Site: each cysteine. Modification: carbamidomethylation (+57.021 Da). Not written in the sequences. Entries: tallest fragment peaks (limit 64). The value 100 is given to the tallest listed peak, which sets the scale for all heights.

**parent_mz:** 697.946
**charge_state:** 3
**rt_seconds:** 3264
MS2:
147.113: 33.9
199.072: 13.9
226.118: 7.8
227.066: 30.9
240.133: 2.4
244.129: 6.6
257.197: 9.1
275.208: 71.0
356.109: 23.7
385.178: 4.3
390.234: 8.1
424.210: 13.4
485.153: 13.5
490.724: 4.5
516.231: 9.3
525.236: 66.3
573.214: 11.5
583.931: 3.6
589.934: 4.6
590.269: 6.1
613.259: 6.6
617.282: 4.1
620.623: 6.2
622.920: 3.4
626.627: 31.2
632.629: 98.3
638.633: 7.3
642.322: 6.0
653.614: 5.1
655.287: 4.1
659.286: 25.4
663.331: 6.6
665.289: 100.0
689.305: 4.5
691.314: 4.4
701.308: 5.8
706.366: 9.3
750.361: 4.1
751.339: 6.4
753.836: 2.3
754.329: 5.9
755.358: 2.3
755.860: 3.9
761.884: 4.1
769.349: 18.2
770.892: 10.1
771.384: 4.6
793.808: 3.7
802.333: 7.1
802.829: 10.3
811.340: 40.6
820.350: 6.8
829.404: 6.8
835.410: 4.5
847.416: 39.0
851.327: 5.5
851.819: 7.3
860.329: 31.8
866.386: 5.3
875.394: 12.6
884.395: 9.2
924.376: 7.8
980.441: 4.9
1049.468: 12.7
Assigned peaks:
| m/z | ion |
|---|---|
| 147.11 | y1 |
| 275.21 | y2 |
| 390.23 | y3 |
| 663.33 | y6 |
| 750.36 | y7 |
| 847.42 | y8 |
| 424.21 | y8^2+ |
| 613.26 | y11^2+ |
| 691.31 | y12^2+ |
| 755.36 | y13^2+ |
| 884.40 | y15^2+ |
| 589.93 | y15^3+ |
| 356.11 | b5^2+ |
| 257.20 | y2-H2O |
| 829.40 | y8-H2O |
| 642.32 | y12-H3PO4^2+ |
| 706.37 | y13-H3PO4^2+ |
| 770.89 | y14-H3PO4^2+ |
| 835.41 | y15-H3PO4^2+ |
| 875.39 | y15-H2O^2+ |
| 227.07 | b2-H3PO4 |
| 485.15 | b4-H3PO4 |
| 769.35 | b6-H3PO4 |
| 385.18 | b6-H3PO4^2+ |
| 866.39 | b7-H3PO4 |
| 980.44 | b8-H3PO4 |
| 490.72 | b8-H3PO4^2+ |
| 802.83 | b14-H3PO4^2+ |
| 860.33 | b15-H3PO4^2+ |
| 924.38 | b16-H3PO4^2+ |
| 665.29 | prec-H3PO4^3+ |
| 244.13 | DK internal |
| 573.21 | PSGSED internal |
| 590.27 | y15^3+ isotope |
| 755.86 | y13^2+ isotope |
Suggested sequence: (ac)-S(ph)DEEKRPNS(ph)PSGSEDKK (near certain)
Mods: acetylation on the N-terminus, phosphorylation on S1 and phosphorylation on S9 | Theoretical neutral mass: 2090.8195 Da | Intensity explained: 57% | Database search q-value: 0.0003 | Source protein: T-complex protein 11-like protein 1 (CELE_M05D6.2, G5ECL1) | Protein positions: 2-18 | Order not fixed by the main ion series: S1-D2, P7-S9, G12-E14

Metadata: The sample originates from Caenorhabditis elegans. The study asks how C. elegans encodes a learned salt concentration, and seeks neuronal targets of the kinase PKC-1. Neuron-specific proteins were biotinylated by pan-neuronal TurboID and enriched with streptavidin. Total and phosphopeptide profiles were then compared between pkc-1 loss-of-function mutants and worms expressing gain-of-function pkc-1 pan-neuronally, in triplicate. Recorded for this sample: material: whole animals, neuronal proteins labelled by TurboID; genotype: pan-neuronal pkc-1(A160E) gain of function; pan-neuronal TurboID; time: young adult; extract: streptavidin-enriched proteins, phosphopeptides. The enzyme used for digestion was trypsin. Instrument: Q Exactive HF; fragmentation: HCD.